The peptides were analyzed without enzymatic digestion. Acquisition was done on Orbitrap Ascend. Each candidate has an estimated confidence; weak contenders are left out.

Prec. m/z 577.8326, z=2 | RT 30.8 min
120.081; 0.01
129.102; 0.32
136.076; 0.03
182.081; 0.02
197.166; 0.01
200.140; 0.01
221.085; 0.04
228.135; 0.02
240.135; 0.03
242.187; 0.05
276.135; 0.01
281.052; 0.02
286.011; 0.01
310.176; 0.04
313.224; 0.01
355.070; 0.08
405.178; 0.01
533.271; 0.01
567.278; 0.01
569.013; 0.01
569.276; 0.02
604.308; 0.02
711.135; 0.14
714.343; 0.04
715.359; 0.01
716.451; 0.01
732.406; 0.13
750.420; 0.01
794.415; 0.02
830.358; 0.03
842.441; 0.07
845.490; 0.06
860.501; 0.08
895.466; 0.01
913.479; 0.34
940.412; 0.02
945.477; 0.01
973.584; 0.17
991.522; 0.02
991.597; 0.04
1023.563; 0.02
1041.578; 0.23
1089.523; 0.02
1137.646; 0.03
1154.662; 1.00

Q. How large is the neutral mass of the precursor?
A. 1153.651 Da; that is (m/z − 1.00728) times 2.

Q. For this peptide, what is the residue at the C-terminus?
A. Tyrosine, Y.

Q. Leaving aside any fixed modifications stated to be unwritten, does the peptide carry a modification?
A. Negative.

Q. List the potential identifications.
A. IKAKFQEKY
Posterior probability: 99%

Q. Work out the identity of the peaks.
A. 120.081 imm(F) | 136.076 imm(Y) | 182.081 y1 | 242.187 b2 | 310.176 y2 | 313.224 b3 | 405.178 internal FQE | 533.271 internal KFQE | 567.278 y4 | 714.343 y5 | 716.451 b6 | 842.441 y6 | 845.490 b7 | 895.466 y7-H2O | 913.479 y7 | 973.584 b8 | 1023.563 y8-H2O | 1041.578 y8 | 1154.662 precursor

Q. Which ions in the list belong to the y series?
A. y1, y2, y4, y5, y6, y7 and y8.

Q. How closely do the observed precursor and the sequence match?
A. +1.0 ppm, based on a calculated m/z of 577.8320.

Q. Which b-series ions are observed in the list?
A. b2, b3, b6, b7 and b8.

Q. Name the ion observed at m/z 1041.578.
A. The m/z 1041.578 peak is y8, meaning the last 8 residues (KAKFQEKY), charge 1+.